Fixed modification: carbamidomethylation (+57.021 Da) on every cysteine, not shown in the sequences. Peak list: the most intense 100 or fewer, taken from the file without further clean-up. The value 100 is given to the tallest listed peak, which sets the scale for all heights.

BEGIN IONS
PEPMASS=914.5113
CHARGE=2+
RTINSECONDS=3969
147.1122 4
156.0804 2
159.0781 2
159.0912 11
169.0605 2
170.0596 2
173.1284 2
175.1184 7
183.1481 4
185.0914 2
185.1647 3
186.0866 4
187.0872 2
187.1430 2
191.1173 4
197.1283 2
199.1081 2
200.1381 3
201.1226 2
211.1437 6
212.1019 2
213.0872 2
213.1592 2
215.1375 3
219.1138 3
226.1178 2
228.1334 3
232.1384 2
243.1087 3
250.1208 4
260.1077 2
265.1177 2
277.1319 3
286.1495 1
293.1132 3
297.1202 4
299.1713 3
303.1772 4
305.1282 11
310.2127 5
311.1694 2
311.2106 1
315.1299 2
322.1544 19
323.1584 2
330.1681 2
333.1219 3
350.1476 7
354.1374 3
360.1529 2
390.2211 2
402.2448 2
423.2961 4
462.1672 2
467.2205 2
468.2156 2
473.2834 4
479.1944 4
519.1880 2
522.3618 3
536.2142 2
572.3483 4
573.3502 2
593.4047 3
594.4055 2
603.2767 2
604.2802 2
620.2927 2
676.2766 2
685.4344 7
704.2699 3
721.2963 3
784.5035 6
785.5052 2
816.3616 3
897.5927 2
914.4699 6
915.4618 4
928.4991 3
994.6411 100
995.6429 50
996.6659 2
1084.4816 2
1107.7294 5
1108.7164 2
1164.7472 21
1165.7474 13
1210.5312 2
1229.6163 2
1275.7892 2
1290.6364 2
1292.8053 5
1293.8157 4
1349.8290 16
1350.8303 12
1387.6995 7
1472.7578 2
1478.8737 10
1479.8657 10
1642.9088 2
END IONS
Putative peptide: WYEGQGIPVVIIAVAGR (firm)
Mods: none; Molecular formula: C86H134N22O22; Theoretical neutral mass: 1827.0043 Da; Matched intensity: 72%; Bonds covered: 12 of 16; Observed mass: 1827.008 Da
Labelled peaks:
mz,ion
994.6411,y10
995.6429,y10 iso1
1164.7472,y12
322.1544,a2
1349.8290,y14
1165.7474,y12 iso1
1350.8303,y14 iso1
159.0912,W immonium
1479.8657,y15 iso1
1478.8737,y15
350.1476,b2
175.1184,y1
211.1437,int. IP
310.2127,int. IPV
1107.7294,y11
1292.8053,y13
183.1481,int. IP-CO
303.1772,y3
1293.8157,y13 iso1
479.1944,b3
473.2834,y5
186.0866,int. GQ
297.1202,int. EGQ-H2O
293.1132,int. YE
593.4047,int. PVVIIA
522.3618,int. PVVII
185.1647,int. VI-CO
704.2699,b6-NH3
816.3616,b7-H2O
299.1713,int. QGI
721.2963,b6
228.1334,int. VAG
243.1087,int. GQG
197.1283,int. PV
323.1584,a2 iso1
1275.7892,y13-NH3
897.5927,y9
536.2142,b4
594.4055,int. PVVIIA iso1
402.2448,y4
265.1177,int. YE-CO
315.1299,int. EGQ
232.1384,y2
213.1592,int. VI
286.1495,y3-NH3

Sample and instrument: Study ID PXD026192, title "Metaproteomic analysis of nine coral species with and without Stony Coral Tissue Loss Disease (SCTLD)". Sample details: organism: Meandrina meandrites; material: coral nubbin (tissue with skeleton). Enzyme: trypsin. Mass spectrometer used: Orbitrap Fusion Lumos.